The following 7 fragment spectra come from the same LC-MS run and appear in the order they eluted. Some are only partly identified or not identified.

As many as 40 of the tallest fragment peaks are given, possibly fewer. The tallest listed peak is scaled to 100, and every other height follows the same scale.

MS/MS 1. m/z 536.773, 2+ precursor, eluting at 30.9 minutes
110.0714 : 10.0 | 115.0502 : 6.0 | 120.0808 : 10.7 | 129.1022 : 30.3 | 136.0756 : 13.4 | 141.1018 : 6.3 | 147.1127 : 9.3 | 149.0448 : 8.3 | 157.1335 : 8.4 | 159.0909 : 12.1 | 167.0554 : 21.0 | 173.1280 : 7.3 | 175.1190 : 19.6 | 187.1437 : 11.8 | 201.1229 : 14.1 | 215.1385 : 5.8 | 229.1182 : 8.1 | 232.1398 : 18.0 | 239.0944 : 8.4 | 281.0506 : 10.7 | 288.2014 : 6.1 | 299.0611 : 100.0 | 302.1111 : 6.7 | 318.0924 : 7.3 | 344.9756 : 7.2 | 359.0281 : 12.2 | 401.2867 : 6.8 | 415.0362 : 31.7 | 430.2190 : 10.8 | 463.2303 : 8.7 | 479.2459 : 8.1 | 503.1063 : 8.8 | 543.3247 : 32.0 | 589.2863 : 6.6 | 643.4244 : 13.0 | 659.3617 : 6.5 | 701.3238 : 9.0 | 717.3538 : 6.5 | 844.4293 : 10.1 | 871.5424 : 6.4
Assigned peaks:
mz,ion
147.1127,y_1 +K
543.3247,y_4 +PK[+114.0429]G
844.4293,y_6 +WD
229.1182,b_2 +LD
129.1022,y_1-H2O
201.1229,a_2
159.0909,imm W
ID: LDWDPK[+114.0429]GK (prob. 50%)
Observed mass: 1071.531 Da

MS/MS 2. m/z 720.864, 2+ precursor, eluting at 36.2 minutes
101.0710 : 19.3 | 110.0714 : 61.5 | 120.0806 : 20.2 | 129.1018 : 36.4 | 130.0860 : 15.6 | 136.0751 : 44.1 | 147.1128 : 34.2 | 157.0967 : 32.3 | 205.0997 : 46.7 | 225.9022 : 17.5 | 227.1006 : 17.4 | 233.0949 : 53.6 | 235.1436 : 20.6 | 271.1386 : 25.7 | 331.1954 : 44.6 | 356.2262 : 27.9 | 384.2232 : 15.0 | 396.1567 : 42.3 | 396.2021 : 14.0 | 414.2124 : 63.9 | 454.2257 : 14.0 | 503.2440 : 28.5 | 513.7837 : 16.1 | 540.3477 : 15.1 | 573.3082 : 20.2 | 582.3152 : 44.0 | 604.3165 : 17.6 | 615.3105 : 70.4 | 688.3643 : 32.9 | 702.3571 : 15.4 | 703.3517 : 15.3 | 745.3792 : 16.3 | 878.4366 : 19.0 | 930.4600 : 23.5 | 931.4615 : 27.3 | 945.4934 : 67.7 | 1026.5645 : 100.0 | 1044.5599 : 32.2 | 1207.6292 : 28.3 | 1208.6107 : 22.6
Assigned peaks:
mz,ion
147.1128,y_1 +K
331.1954,y_3 +PS
503.2440,y_5 +GD
745.3792,y_6 +K[+114.0429]
945.4934,y_8 +SL
1044.5599,y_9 +V
1207.6292,y_10 +Y
604.3165,y_10²⁺
233.0949,b_2 +TM
396.1567,b_3 +Y
129.1018,y_1-H2O
130.0860,y_1-NH3
1026.5645,y_9-H2O
513.7837,y_9-H2O²⁺
205.0997,a_2
356.2262,int LK[+114.0429]
136.0751,imm Y
ID: TMYVSLK[+114.0429]GDPSK as its M+1 isotope (prob. 99%)
Theoretical neutral mass: 1438.7126 Da; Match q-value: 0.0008; Observed mass: 1439.713 Da (M+1 peak); Residues whose order the peaks leave open: T1-M2, S5-L6, G8-D9, P10-S11

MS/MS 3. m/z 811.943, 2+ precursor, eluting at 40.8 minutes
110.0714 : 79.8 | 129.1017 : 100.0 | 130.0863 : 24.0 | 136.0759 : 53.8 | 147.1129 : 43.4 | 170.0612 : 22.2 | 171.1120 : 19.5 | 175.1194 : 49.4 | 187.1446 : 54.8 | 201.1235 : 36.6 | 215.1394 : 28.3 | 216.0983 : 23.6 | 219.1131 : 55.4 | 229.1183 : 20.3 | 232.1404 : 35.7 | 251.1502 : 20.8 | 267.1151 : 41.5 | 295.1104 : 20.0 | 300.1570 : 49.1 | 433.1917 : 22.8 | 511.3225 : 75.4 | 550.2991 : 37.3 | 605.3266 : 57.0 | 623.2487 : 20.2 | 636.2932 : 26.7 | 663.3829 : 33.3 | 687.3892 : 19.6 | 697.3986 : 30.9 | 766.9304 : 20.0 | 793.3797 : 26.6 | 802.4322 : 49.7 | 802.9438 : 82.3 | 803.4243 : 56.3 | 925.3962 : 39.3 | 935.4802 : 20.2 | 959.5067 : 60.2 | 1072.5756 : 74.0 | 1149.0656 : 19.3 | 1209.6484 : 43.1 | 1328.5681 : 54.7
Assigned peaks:
mz,ion
175.1194,y_1 +R
687.3892,y_5
959.5067,y_8 +SNA
1072.5756,y_9 +L
1209.6484,y_10 +H
605.3266,y_10²⁺
229.1183,b_2 +DL
300.1570,b_3 +A
550.2991,b_5 +LH
663.3829,b_6 +L
201.1235,a_2
802.4322,prec-H2O²⁺
251.1502,int LH
110.0714,imm H
ID: DLALHLSNAGK[+114.0429]VNR as its M+1 isotope (prob. 99%)
Theoretical neutral mass: 1620.8696 Da; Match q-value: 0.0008; Observed mass: 1621.871 Da (M+1 peak); Residues whose order the peaks leave open: D1-L2, S7-A9, G10-N13

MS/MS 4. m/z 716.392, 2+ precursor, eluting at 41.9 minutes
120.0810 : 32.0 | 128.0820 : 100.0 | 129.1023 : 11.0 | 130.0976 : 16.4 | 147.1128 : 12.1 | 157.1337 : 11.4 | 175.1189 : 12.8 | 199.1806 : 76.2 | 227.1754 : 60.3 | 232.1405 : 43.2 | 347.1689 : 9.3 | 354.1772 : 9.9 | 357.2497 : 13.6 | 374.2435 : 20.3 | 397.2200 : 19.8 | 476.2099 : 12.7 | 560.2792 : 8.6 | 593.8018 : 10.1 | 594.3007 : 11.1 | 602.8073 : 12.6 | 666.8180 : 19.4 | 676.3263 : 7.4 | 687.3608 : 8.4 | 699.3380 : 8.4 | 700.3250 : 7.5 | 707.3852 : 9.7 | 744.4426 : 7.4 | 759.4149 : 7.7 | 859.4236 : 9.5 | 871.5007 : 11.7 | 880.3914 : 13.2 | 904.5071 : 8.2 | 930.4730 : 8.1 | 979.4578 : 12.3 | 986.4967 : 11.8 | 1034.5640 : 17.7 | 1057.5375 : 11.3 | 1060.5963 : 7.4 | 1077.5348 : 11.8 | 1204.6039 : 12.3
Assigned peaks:
mz,ion
175.1189,y_1 +R
871.5007,y_7
1034.5640,y_8 +Y
397.2200,b_3 +GPK[+114.0429]
560.2792,b_4 +Y
930.4730,b_7 +QEI
707.3852,prec-NH3²⁺
ID: GPK[+114.0429]YQEIVNIR as its M+1 isotope (prob. 60%)
Observed mass: 1430.769 Da (M+1 peak)

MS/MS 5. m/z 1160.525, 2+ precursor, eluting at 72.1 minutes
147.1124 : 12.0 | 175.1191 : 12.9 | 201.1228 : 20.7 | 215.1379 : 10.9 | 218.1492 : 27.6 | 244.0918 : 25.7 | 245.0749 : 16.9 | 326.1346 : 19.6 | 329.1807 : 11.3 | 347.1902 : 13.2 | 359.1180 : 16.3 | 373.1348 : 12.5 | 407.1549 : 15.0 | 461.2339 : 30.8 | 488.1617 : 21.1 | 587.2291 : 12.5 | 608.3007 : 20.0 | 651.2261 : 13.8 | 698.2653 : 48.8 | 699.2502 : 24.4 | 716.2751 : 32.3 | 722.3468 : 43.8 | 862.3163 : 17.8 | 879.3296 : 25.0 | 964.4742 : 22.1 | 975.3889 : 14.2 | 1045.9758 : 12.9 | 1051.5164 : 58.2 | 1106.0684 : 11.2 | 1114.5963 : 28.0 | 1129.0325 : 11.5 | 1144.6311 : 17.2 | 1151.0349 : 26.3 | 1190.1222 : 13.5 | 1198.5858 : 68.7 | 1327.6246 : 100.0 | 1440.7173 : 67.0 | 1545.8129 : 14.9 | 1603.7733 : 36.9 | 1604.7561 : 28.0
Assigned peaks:
mz,ion
147.1124,y_1 +K
218.1492,y_2 +A
347.1902,y_3 +E
461.2339,y_4 +N
608.3007,y_5 +F
722.3468,y_6 +N
964.4742,y_7 +K[+114.0429]
1051.5164,y_8 +S
1198.5858,y_9 +F
1327.6246,y_10 +E
1440.7173,y_11 +I
1603.7733,y_12 +Y
1045.9758,y_16²⁺
587.2291,b_5
716.2751,b_6 +E
879.3296,b_7 +Y
329.1807,y_3-H2O
326.1346,b_3-H2O
698.2653,b_6-H2O
699.2502,b_6-NH3
862.3163,b_7-NH3
975.3889,b_8-NH3
201.1228,a_2
1151.0349,prec-H2O²⁺
244.0918,int EN
245.0749,int DE
359.1180,int DEN
373.1348,int ENE
407.1549,int NEY
488.1617,int DENE
ID: EVDENEYIEFSK[+114.0429]NFNEAK as its M+1 isotope (prob. 99%)
Theoretical neutral mass: 2318.0339 Da; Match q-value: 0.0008; Observed mass: 2319.035 Da (M+1 peak); Residues whose order the peaks leave open: E1-V2, D3-N5

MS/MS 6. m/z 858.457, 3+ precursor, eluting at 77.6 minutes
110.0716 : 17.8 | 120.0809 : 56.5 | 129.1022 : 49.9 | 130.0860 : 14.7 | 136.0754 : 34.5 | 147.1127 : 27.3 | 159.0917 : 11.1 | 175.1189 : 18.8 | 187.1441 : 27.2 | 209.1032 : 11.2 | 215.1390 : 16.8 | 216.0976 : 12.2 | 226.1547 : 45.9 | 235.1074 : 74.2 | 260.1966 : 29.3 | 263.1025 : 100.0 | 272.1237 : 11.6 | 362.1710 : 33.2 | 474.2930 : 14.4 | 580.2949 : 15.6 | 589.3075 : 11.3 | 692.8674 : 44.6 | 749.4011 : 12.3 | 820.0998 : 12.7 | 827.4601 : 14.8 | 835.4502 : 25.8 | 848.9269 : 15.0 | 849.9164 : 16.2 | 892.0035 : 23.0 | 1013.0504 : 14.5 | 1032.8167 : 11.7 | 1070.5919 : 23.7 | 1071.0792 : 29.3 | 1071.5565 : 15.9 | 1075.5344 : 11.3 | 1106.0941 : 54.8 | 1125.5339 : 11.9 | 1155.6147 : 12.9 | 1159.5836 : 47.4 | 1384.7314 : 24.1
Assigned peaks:
mz,ion
147.1127,y_1 +K
260.1966,y_2 +L
474.2930,y_4 +VD
1159.5836,y_11
580.2949,y_11²⁺
1384.7314,y_13 +PK
692.8674,y_13²⁺
749.4011,y_14²⁺ +I
835.4502,y_16²⁺ +TA
892.0035,y_17²⁺ +L
1013.0504,y_18²⁺ +K[+114.0429]
1070.5919,y_19²⁺ +D
1106.0941,y_20²⁺ +A
1155.6147,y_21²⁺ +V
263.1025,b_2 +DF
362.1710,b_3 +V
1075.5344,b_9
129.1022,y_1-H2O
130.0860,y_1-NH3
235.1074,a_2
187.1441,int LT-CO
215.1390,int LT
226.1547,int PK
120.0809,imm F
ID: DFVADK[+114.0429]LTAIPKPEGSVTDVDLK as its M+1 isotope (prob. 99%)
Theoretical neutral mass: 2571.3432 Da; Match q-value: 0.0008; Source protein: Probable desiccation-related protein LEA14 (LEA14, O03983); Protein's organism: Arabidopsis thaliana; Observed mass: 2572.349 Da (M+1 peak); Residues whose order the peaks leave open: D1-F2, T8-A9, P11-K12, P13-D19, V20-D21

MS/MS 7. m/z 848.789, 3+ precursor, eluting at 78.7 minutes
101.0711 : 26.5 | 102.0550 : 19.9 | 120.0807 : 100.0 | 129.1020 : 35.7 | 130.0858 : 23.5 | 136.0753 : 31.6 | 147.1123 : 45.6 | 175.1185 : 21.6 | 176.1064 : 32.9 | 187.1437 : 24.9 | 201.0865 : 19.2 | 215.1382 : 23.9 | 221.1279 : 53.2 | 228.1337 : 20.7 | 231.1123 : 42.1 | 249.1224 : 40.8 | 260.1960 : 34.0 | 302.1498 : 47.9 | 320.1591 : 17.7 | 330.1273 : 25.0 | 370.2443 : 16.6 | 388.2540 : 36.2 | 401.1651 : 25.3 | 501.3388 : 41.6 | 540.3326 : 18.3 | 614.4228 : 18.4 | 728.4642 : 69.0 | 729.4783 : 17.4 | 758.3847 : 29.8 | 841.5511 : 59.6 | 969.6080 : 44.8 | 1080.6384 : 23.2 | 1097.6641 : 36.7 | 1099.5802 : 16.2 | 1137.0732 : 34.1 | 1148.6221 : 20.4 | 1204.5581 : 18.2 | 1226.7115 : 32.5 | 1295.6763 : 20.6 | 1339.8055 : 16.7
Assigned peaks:
mz,ion
147.1123,y_1 +K
260.1960,y_2 +L
388.2540,y_3 +Q
501.3388,y_4 +L
614.4228,y_5 +L
728.4642,y_6 +N
841.5511,y_7 +L
969.6080,y_8 +Q
1097.6641,y_9 +Q
1226.7115,y_10 +E
249.1224,b_2 +FT
320.1591,b_3 +A
1204.5581,b_10
129.1020,y_1-H2O
130.0858,y_1-NH3
370.2443,y_3-H2O
1080.6384,y_9-NH3
231.1123,b_2-H2O
302.1498,b_3-H2O
221.1279,a_2
201.0865,int AE
228.1337,int LN
101.0711,imm Q
102.0550,imm E
120.0807,imm F
ID: FTAAEQK[+114.0429]NAELEQQLNLLQLK as its M+1 isotope (prob. 99%)
Theoretical neutral mass: 2542.3391 Da; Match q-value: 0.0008; Observed mass: 2543.345 Da (M+1 peak); Residues whose order the peaks leave open: F1-T2, A4-E10

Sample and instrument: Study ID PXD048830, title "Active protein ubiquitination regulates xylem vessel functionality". This sample is of Arabidopsis thaliana origin. Arabidopsis seedlings carrying inducible VND7-VP16-GR, vector control, and seiv6 or seiv9 suppressor mutants were treated with dexamethasone or DMSO for 6 h. Ubiquitinated peptides were enriched and profiled to see how VND7 induction changes ubiquitination and how seiv mutations disturb it. The sample: material: seedling; treatment: dexamethasone (DEX); dose: 10 uM; time: 6 h; medium: Murashige and Skoog medium; extract: ubiquitin remnant (K-ε-GG) peptide immunoprecipitation. The digest was prepared with trypsin. These are HCD spectra acquired on Q Exactive Plus.